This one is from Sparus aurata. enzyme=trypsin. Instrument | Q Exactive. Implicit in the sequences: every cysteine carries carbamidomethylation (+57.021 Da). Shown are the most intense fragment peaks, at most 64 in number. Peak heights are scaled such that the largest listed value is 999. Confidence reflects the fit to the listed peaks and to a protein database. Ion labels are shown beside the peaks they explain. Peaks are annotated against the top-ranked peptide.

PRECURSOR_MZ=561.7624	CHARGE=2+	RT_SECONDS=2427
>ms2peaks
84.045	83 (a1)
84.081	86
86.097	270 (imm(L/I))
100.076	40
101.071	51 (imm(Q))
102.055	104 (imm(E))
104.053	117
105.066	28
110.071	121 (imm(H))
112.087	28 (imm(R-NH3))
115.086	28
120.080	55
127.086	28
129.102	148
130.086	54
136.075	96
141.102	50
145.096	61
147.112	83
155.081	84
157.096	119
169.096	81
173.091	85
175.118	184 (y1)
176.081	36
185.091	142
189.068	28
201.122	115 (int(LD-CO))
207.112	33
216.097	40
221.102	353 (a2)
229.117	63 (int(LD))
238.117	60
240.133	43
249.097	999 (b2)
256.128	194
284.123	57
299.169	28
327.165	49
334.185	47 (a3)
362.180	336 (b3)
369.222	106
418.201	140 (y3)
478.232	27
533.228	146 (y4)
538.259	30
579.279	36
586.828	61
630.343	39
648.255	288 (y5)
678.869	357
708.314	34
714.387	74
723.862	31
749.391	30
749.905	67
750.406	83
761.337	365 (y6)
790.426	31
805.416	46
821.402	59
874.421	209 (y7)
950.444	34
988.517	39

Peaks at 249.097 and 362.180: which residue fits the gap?
Observed 113.083, residue mass 113.084, matched to leucine or isoleucine (L/I).

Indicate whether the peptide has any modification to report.
Yes. Modification list: cyclisation to pyroglutamate on the N-terminus.

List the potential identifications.
(pyro)-QHLLDDNER
Confidence in the match: confident
Also possible: none close

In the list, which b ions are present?
b2 and b3.

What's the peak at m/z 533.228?
The peak at m/z 533.228 is assigned to y4, which represents the last 4 residues (DNER), charge 1+.

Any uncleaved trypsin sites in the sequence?
No missed sites.

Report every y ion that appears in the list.
y1, y3, y4, y5, y6 and y7.